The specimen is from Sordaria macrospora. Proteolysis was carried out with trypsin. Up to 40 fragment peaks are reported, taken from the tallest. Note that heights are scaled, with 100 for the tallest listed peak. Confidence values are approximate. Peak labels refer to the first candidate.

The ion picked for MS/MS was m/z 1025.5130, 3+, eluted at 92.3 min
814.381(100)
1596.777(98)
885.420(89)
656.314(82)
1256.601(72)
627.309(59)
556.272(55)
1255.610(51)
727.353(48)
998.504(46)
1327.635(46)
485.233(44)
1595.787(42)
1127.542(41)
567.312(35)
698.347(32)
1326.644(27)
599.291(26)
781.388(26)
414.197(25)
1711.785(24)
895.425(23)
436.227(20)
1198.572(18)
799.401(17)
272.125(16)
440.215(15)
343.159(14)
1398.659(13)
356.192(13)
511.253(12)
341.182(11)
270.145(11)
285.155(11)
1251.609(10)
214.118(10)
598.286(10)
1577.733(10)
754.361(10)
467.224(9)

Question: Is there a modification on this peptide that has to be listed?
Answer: None.

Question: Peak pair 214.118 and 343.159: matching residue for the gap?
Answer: That is a gap of 129.041, so it matches glutamate (E) (residue mass 129.043).

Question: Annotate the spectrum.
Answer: 436.227: y3 +FNR, 599.291: y4 +Y, 656.314: y5 +G, 727.353: y6 +A, 814.381: y7 +S, 885.420: y8 +A, 998.504: y9 +L, 1127.542: y10 +E, 1198.572: y11 +A, 1255.610: y12 +G, 1326.644: y13 +A, 1595.787: y16 +PTA, 214.118: b3 +AAA, 343.159: b4 +E, 414.197: b5 +A, 485.233: b6 +A, 556.272: b7 +A, 627.309: b8 +A, 698.347: b9 +A, 799.401: b10 +T, 467.224: b6-H2O, 781.388: b10-H2O, 895.425: b11-H2O, 270.145: internal PTA, 272.125: internal AAE, 285.155: internal AAAA, 341.182: internal PTAA, 567.312: internal PLAGLD

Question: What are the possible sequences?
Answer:
- AAAEAAAAATNPLAGLDPTAAGAELASAGYFNR	secure, 99%

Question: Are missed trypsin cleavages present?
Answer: There are none.

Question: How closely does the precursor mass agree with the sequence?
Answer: Error in ppm: +2.2 (calculated m/z 1025.5108).

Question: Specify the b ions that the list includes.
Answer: b3, b4, b5, b6, b7, b8, b9 and b10.